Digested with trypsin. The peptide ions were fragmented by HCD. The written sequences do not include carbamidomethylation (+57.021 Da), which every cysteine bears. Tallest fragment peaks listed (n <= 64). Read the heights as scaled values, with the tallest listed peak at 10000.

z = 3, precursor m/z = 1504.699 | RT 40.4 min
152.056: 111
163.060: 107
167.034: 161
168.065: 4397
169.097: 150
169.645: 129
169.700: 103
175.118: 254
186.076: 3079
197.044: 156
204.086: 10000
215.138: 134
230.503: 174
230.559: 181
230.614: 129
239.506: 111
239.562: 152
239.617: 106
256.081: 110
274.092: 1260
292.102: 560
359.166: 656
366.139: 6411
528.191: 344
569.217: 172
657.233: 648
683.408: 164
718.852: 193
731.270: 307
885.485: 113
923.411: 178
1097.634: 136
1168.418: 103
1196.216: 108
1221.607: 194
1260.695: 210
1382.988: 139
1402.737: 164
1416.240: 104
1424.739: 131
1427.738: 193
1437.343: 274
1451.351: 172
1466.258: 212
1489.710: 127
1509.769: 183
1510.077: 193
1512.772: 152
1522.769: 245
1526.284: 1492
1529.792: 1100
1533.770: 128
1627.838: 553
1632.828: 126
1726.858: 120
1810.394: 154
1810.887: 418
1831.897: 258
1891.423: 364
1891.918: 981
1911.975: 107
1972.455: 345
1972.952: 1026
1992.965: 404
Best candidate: RSDSVILNVLYGPDAPTISPLNTSYR carrying about 1664 Da of N-glycan of unsettled composition, 0.90
Measured neutral mass: 4511.075 Da
Peak identities: HexNAc-2H2O 168.065; int AP 169.097; y1 175.118; HexNAc-H2O 186.076; HexNAc 204.086; int TI 215.138; b3 359.166; HexHexNAc 366.139; Hex2HexNAc 528.191; b8 885.485; b10 1097.634; b11 1260.695; Y0^2+ 1424.739; b14-NH3 1512.772; Y1^2+ 1526.284; b14 1529.792; Y2^2+ 1627.838